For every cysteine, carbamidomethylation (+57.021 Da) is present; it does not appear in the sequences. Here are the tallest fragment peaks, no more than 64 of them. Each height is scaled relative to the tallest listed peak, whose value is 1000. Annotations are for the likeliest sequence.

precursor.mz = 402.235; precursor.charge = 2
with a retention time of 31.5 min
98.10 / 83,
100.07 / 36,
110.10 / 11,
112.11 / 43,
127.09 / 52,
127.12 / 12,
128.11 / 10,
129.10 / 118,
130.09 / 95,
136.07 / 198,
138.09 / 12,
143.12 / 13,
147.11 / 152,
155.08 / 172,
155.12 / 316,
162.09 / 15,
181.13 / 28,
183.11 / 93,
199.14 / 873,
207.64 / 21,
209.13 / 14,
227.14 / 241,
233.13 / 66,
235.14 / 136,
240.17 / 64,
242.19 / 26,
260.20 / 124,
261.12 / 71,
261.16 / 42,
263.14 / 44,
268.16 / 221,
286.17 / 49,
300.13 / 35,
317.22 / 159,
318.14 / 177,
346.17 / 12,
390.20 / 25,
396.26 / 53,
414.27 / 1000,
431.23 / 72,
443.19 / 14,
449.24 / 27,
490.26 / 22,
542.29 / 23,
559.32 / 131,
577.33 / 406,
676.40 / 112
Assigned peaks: {"y4": 414.27, "a2": 199.14, "y5": 577.33, "b2": 227.14, "internal-PGL": 268.16, "imm(Y)": 136.07, "internal-YPG": 318.14, "internal-PG": 155.08, "y3": 317.22, "y1": 147.11, "internal-VY-CO": 235.14, "y2": 260.20, "y1-H2O": 129.10, "y6": 676.40, "y1-NH3": 130.09, "internal-YPGL": 431.23, "internal-YP": 261.12, "internal-YP-CO": 233.13, "y4-H2O": 396.26, "internal-PG-CO": 127.09, "internal-VY": 263.14, "a1": 100.07, "y2-H2O": 242.19, "b3": 390.20, "y4^2": 207.64, "b2-H2O": 209.13}
Peptide: (+26)-TVYPGLK
Conf.: 0.85
Mods: an acetaldehyde adduct on the N-terminus
Intensity explained: 82%
Cleavages seen: 6 of 6
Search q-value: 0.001
Source protein: Cystathionine gamma-synthase (Fjoh_2131, A5FI08)
Location: 283-289
Organism: Flavobacterium johnsoniae
Order taken from the database: none

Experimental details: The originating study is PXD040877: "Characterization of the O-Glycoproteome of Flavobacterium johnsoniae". Material from Flavobacterium johnsoniae UW101 was analysed. Recorded for this sample: strain: UW101; material: soluble fraction; extract: SDS-PAGE gel bands, trypsin digest. enzyme=trypsin. Mass spectrometer: Orbitrap Fusion Lumos.